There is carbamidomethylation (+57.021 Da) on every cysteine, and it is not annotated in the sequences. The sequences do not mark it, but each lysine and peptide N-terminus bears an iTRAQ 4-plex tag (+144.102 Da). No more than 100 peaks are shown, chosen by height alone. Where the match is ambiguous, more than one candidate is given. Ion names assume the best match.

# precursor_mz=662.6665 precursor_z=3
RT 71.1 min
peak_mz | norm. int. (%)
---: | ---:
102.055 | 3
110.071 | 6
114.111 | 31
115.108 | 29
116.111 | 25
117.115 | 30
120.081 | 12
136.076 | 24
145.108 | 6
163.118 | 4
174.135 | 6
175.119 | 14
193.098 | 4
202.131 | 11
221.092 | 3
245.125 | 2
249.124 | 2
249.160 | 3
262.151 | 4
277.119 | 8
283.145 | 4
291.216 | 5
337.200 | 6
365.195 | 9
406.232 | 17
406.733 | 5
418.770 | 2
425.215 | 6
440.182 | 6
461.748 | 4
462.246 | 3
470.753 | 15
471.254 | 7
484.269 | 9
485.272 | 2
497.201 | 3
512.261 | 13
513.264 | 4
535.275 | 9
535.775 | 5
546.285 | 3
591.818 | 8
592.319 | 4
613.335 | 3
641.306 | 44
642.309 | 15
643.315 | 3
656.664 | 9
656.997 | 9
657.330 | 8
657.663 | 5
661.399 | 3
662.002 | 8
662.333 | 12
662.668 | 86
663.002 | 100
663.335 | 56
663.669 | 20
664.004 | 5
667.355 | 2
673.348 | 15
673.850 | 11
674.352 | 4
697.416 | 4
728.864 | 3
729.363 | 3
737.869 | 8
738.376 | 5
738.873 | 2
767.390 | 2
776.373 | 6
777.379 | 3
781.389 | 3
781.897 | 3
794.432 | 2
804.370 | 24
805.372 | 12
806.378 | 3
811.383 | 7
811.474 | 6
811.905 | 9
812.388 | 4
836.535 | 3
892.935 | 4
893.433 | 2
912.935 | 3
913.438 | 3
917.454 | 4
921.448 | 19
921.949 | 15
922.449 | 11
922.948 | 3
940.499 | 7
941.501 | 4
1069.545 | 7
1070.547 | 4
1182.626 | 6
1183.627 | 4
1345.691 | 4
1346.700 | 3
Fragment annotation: 175.12 = y1 +R, 262.15 = y2 +S, 425.22 = y3 +Y, 697.42 = y4 +K, 406.23 = y5²⁺ +N, 940.50 = y6 +E, 470.75 = y6²⁺, 1069.55 = y7 +E, 535.28 = y7²⁺, 1182.63 = y8 +I, 591.82 = y8²⁺, 1345.69 = y9 +Y, 673.35 = y9²⁺, 737.87 = y10²⁺ +E, 892.94 = y12²⁺ +YF, 202.13 = b1 +G, 365.20 = b2 +Y, 512.26 = b3 +F, 641.31 = b4 +E, 804.37 = b5 +Y, 917.45 = b6 +I, 781.39 = b10²⁺, 245.13 = y2-NH3, 794.43 = y5-NH3, 461.75 = y6-H2O²⁺, 728.86 = y10-H2O²⁺, 174.14 = a1, 337.20 = a2, 484.27 = a3, 776.37 = a5, 656.66 = parent-H2O³⁺, 662.67 = parent³⁺, 249.12 = internal FE-CO, 277.12 = internal FE, 440.18 = internal YFE, 102.06 = E immonium, 120.08 = F immonium, 136.08 = Y immonium, 114.11 = reporter ion, 115.11 = reporter ion, 116.11 = reporter ion, 117.12 = reporter ion, 406.73 = y5²⁺+i, 462.25 = y6-H2O²⁺+i, 471.25 = y6²⁺+i, 485.27 = a3+i, 513.26 = b3+i, 535.78 = y7²⁺+i, 592.32 = y8²⁺+i, 642.31 = b4+i, 643.32 = b4+2i, 657.00 = parent-H2O³⁺+i, 657.33 = parent-H2O³⁺+2i, 657.66 = parent-H2O³⁺+3i, 663.00 = parent³⁺+i, 663.34 = parent³⁺+2i, 663.67 = parent³⁺+3i, 673.85 = y9²⁺+i, 674.35 = y9²⁺+2i, 729.36 = y10-H2O²⁺+i, 738.38 = y10²⁺+i, 738.87 = y10²⁺+2i, 777.38 = a5+i, 781.90 = b10²⁺+i, 805.37 = b5+i, 806.38 = b5+2i, 893.43 = y12²⁺+i, 941.50 = y6+i, 1070.55 = y7+i, 1183.63 = y8+i, 1346.70 = y9+i
Likeliest peptide: GYFEYIEENKYSR
Estimated confidence: 99%
PTMs: only the fixed ones
Precursor mass error: +0.1 ppm
Matched intensity: 84%
Bond coverage: 12 of 12
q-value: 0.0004
Neutral mass: 1984.978 Da
Stretches of unproven order: none

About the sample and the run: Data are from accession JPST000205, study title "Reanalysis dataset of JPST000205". This one is from Homo sapiens. Conditions of this sample: strain: HCT116; material: cells; health: colorectal cancer; itraq mix: metastatic clone (116, 117) vs non-metastatic parent clone (114, 115). Protease used: trypsin. Mass spectrometer used: LTQ Orbitrap Velos.